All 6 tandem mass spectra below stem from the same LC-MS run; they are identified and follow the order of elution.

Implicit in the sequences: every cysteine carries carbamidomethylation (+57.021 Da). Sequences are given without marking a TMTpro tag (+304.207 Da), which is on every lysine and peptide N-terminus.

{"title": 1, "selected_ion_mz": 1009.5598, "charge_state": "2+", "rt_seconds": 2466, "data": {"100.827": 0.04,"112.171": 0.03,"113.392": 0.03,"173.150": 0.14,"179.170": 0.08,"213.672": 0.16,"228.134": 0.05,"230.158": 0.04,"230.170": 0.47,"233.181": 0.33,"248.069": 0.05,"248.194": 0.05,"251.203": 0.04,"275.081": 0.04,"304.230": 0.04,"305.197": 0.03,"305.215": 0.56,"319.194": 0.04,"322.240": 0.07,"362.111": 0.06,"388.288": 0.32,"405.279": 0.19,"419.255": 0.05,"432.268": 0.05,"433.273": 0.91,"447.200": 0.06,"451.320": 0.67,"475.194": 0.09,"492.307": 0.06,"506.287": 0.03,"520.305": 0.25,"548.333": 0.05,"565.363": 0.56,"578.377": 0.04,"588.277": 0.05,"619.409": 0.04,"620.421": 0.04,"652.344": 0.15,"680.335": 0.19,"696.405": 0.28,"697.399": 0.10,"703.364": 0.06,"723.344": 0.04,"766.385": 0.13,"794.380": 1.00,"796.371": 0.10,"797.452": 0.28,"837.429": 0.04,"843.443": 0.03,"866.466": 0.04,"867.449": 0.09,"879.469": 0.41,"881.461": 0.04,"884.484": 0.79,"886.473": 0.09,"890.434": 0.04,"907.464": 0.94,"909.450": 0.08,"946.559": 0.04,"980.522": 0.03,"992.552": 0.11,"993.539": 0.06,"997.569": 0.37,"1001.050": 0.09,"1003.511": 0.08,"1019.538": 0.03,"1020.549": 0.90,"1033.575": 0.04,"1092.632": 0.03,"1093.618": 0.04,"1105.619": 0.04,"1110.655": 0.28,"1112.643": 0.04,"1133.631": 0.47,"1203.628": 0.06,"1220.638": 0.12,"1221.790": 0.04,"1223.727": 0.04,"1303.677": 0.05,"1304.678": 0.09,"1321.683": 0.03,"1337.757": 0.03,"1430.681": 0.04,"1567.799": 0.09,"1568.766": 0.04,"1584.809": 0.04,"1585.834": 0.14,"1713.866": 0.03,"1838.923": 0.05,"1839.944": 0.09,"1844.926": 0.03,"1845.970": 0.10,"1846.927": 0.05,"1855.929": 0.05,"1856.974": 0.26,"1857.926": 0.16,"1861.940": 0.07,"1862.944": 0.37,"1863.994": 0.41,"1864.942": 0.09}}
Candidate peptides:
1) QSCNILISTMNK via the M+1 peak (confidence 0.99)
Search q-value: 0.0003 | Protein match: Dynactin subunit 1 (DCTN1, Q14203)
Fragment assignments: 228.134 internal-NI, 248.069 internal-SC, 275.081 internal-CN, 305.215 intact tag, 362.111 internal-SCN, 405.279 a1, 433.273 b1, 451.320 y1, 475.194 internal-SCNI, 492.307 a2, 520.305 b2, 548.333 y2-NH3, 565.363 y2, 652.344 a3, 680.335 b3, 696.405 y3, 766.385 a4, 794.380 b4, 797.452 y4, 866.466 y5-H2O, 879.469 a5, 884.484 y5, 890.434 b5-NH3, 907.464 b5, 992.552 a6, 997.569 y6, 1020.549 b6, 1092.632 y7-H2O, 1093.618 y7-NH3, 1110.655 y7, 1133.631 b7, 1203.628 b8-NH3, 1223.727 y8, 1304.678 b9-NH3

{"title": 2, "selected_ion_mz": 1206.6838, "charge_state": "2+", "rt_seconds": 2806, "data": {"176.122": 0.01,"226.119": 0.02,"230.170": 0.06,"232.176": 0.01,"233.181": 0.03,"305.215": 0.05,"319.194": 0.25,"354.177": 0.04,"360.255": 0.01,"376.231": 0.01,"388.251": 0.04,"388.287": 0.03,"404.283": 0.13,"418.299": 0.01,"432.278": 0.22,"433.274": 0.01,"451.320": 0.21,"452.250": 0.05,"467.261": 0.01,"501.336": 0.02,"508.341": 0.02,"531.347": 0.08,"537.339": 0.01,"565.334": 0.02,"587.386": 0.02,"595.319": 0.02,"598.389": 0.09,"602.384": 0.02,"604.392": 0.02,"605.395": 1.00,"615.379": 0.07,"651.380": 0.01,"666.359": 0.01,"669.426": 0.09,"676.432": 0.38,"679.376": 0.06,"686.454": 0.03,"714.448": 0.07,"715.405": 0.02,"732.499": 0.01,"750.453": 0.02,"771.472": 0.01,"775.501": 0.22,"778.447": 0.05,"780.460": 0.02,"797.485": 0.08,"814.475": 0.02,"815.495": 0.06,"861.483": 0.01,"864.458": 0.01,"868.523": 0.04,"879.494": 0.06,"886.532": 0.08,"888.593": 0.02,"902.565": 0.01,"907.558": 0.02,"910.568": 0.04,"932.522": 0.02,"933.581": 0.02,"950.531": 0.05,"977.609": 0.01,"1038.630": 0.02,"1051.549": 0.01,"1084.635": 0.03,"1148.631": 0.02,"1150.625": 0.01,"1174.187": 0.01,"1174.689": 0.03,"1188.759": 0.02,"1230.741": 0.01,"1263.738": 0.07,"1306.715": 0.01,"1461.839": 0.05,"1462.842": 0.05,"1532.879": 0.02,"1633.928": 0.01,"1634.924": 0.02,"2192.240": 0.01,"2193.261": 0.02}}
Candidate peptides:
1) M(+15.99)LNVTAPTPQQLQAFK via the M+1 peak (confidence 0.99)
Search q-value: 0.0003 | Protein match: Serine/threonine-protein kinase B-raf (BRAF, P15056)
Fragment assignments: 305.215 intact tag, 354.177 internal-PQQ, 451.320 y1, 452.250 b1, 467.261 internal-PQQL, 501.336 b2-CH4SO, 537.339 a2, 565.334 b2, 595.319 internal-PQQLQ, 598.389 y2, 615.379 b3-CH4SO, 651.380 a3, 666.359 internal-PQQLQA, 669.426 y3, 679.376 b3, 714.448 b4-CH4SO, 750.453 a4, 778.447 b4, 780.460 y4-NH3, 797.485 y4, 815.495 b5-CH4SO, 861.483 b5-H2O, 879.494 b5, 886.532 b6-CH4SO, 910.568 y5, 932.522 b6-H2O, 950.531 b6, 1038.630 y6, 1084.635 b8-CH4SO, 1148.631 b8, 1174.187 parent-CH4SO++, 1174.689 parent-CH4SO++ isotope, 1263.738 y8, 1461.839 y10, 1462.842 y10 isotope, 1532.879 y11, 1633.928 y12, 1634.924 y12 isotope

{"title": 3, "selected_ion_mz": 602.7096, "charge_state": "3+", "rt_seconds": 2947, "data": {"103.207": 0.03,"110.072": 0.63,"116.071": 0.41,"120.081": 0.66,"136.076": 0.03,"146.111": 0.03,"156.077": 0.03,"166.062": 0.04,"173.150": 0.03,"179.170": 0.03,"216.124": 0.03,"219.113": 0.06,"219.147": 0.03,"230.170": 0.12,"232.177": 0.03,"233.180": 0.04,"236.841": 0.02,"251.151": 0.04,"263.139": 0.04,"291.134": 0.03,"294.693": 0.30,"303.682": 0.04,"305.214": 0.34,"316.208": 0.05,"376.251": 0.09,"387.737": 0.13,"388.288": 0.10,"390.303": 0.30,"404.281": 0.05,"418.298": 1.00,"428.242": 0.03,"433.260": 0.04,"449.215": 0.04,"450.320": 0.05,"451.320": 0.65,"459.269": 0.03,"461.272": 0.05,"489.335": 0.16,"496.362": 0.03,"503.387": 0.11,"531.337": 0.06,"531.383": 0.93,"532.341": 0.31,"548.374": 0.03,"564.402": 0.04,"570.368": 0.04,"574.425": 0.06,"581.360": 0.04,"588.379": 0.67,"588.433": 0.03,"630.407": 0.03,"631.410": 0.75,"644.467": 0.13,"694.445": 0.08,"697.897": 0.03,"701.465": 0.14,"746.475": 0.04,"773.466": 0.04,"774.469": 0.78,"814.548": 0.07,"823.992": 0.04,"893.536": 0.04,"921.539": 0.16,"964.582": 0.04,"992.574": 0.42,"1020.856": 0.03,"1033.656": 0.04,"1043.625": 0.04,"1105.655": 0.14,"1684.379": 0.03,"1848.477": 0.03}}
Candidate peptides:
1) LNVE(+14.02)FALIHK (confidence 0.90)
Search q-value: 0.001 | Protein match: Ribose-phosphate pyrophosphokinase 2 (PRPS2, P11908)
Fragment assignments: 110.072 H immonium, 120.081 F immonium, 219.113 internal-FA, 251.151 internal-IH, 263.139 internal-E(+14.02)F-CO, 291.134 internal-E(+14.02)F, 294.693 y2++, 305.214 intact tag, 390.303 a1, 418.298 b1, 451.320 y1, 532.341 b2, 570.368 y2-H2O, 588.379 y2, 631.410 b3, 701.465 y3, 746.475 a4, 774.469 b4, 814.548 y4, 921.539 b5, 964.582 a6, 992.574 b6, 1105.655 b7

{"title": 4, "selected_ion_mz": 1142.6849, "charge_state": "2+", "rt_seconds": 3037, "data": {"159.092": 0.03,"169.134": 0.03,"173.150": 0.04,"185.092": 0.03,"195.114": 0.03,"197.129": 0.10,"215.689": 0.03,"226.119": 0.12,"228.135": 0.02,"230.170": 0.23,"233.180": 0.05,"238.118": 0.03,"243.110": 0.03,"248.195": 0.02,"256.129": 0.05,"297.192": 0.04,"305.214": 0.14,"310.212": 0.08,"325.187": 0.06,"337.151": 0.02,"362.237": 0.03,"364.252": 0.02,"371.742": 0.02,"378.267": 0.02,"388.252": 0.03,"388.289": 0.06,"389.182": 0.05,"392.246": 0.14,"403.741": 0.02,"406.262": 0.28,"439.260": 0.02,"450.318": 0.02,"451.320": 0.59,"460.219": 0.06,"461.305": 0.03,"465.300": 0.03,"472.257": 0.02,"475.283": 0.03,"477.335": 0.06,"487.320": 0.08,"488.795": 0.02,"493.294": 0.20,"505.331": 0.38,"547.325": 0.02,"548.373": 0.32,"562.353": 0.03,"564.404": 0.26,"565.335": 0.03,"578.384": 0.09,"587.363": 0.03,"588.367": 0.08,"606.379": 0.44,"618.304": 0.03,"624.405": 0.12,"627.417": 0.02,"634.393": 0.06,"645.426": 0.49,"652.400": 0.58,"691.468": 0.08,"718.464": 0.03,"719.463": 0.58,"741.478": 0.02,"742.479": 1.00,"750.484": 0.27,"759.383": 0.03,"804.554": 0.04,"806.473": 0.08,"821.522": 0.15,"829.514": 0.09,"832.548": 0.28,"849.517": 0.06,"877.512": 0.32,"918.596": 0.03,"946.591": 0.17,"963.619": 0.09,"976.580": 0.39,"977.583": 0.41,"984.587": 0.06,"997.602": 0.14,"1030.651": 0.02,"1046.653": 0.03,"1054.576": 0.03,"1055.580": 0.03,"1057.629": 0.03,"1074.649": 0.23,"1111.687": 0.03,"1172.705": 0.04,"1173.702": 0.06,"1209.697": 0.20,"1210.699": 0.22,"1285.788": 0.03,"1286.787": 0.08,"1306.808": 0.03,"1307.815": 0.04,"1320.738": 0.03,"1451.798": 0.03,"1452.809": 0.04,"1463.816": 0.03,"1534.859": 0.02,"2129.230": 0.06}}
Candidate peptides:
1) STLLINQPQYAWLK via the M+1 peak (confidence 0.90)
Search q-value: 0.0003 | Protein match: Alpha-aminoadipic semialdehyde dehydrogenase (ALDH7A1, P49419)
Fragment assignments: 159.092 W immonium, 305.214 intact tag, 364.252 a1, 389.182 internal-PQY, 392.246 b1, 451.320 y1, 460.219 internal-PQYA, 465.300 a2, 475.283 b2-H2O, 493.294 b2, 564.404 y2, 578.384 a3, 588.367 b3-H2O, 606.379 b3, 691.468 a4, 719.463 b4, 750.484 y3, 759.383 internal-PQYAWL, 804.554 a5, 821.522 y4, 832.548 b5, 918.596 a6, 946.591 b6, 984.587 y5, 1046.653 a7, 1057.629 b7-NH3, 1074.649 b7, 1209.697 y7, 1210.699 y7 isotope, 1320.738 y8-NH3, 1451.798 y9, 1452.809 y9 isotope

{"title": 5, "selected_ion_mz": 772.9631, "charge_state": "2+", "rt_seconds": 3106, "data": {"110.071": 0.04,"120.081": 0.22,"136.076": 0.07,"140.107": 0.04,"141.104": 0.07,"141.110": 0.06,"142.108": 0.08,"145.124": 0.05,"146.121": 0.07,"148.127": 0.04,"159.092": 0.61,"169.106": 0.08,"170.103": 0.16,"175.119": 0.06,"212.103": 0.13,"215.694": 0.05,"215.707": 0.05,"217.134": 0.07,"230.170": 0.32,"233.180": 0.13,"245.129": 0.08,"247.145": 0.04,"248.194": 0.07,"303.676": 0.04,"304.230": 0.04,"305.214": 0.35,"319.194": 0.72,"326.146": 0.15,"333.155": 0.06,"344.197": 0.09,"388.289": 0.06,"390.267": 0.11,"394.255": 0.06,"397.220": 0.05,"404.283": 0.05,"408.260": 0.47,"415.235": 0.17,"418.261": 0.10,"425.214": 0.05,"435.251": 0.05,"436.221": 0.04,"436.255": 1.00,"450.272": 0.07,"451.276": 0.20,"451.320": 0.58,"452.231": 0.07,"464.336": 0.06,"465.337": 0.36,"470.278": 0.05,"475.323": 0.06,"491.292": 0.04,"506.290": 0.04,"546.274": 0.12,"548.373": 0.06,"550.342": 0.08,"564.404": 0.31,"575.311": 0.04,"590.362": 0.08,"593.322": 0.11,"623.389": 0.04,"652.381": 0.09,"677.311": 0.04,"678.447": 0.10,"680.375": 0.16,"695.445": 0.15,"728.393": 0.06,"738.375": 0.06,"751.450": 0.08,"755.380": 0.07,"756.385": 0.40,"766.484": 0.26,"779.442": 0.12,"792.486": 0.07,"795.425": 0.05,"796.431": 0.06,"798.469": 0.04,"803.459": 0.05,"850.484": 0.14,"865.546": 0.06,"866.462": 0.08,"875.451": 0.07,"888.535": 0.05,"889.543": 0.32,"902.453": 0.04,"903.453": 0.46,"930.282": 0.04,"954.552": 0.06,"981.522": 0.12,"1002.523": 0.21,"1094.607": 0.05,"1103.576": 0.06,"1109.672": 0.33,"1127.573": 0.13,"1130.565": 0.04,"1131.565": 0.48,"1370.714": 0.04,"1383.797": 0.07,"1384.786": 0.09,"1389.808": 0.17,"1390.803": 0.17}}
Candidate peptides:
1) MPFVAMIK (confidence 0.99)
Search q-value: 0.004 | Protein match: Leucine--tRNA ligase, cytoplasmic (LARS1, Q9P2J5)
Fragment assignments: 120.081 F immonium, 305.214 intact tag, 344.197 internal-PFV, 408.260 a1, 415.235 internal-PFVA, 436.255 b1, 451.320 y1, 546.274 internal-PFVAM, 564.404 y2, 652.381 a3, 680.375 b3, 695.445 y3, 751.450 a4, 766.484 y4, 779.442 b4, 850.484 b5, 865.546 y5, 981.522 b6, 1094.607 b7, 1109.672 y7

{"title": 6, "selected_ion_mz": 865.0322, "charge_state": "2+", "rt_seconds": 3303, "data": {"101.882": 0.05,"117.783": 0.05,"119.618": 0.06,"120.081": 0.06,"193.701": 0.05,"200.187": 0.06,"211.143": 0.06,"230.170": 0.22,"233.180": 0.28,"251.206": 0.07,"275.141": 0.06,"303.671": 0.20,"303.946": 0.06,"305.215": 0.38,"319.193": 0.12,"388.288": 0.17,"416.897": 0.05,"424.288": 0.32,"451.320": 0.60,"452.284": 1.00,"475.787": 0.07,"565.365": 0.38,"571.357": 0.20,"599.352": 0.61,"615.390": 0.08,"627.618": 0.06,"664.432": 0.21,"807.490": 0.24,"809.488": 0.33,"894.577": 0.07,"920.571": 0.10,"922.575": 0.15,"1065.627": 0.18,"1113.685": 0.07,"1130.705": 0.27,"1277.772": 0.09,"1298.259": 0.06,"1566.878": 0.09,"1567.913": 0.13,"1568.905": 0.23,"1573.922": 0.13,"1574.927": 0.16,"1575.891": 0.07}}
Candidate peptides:
1) FFPLIE(+14.02)VNK (confidence 0.90)
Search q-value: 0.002 | Protein match: Replication protein A 70 kDa DNA-binding subunit (RPA1, P27694)
Fragment assignments: 120.081 F immonium, 211.143 internal-PL, 305.215 intact tag, 424.288 a1, 451.320 y1, 452.284 b1, 565.365 y2, 571.357 a2, 599.352 b2, 664.432 y3, 807.490 y4, 809.488 b4, 894.577 a5, 920.571 y5, 922.575 b5, 1065.627 b6, 1113.685 y7-NH3, 1130.705 y7, 1277.772 y8

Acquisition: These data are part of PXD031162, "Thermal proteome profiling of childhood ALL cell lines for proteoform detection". organism=Homo sapiens. Sample conditions: material: cells; health: childhood B cell precursor acute lymphoblastic leukemia; extract: soluble protein after heat treatment; fraction: 56. Protease for the digest: trypsin. MS instrument: Q Exactive HF | fragmentation: HCD.